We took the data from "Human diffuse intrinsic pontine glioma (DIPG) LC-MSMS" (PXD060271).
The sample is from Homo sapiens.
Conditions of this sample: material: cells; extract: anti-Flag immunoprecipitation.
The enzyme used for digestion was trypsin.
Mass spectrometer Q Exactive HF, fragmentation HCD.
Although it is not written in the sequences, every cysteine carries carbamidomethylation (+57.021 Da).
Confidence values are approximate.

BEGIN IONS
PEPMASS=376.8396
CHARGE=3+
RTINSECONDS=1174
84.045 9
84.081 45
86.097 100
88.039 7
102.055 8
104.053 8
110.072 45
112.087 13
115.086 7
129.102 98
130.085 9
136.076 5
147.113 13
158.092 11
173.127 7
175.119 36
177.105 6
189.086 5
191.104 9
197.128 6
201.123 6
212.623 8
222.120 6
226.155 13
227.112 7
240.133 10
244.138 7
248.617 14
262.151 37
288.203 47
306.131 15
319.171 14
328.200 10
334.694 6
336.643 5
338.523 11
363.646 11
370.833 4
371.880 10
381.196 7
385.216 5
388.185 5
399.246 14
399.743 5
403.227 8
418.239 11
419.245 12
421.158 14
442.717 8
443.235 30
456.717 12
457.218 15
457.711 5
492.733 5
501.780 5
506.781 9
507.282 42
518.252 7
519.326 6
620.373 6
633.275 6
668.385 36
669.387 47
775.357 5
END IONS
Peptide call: SRHDDDDIR (99%)
Modifications: none | Elemental formula: C43H69N17O19 | Calculated mass: 1127.4956 Da | Error: +1.2 ppm | Explained intensity: 37% | Bonds covered: 7 of 8
Marked peaks: y1 175.119, y2 288.203, y3 403.227, y4 518.252, y5 633.275, b2 244.138, b3 381.196, b3^2 191.104, b4^2 248.617, b5^2 306.131, b6^2 363.646, b7^2 421.158, y1-17 158.092, y3-18 385.216, b2-17 227.112, precursor-18^3 370.833, imm. L/I 86.097, imm. D 88.039, imm. H 110.072, imm. R-17 112.087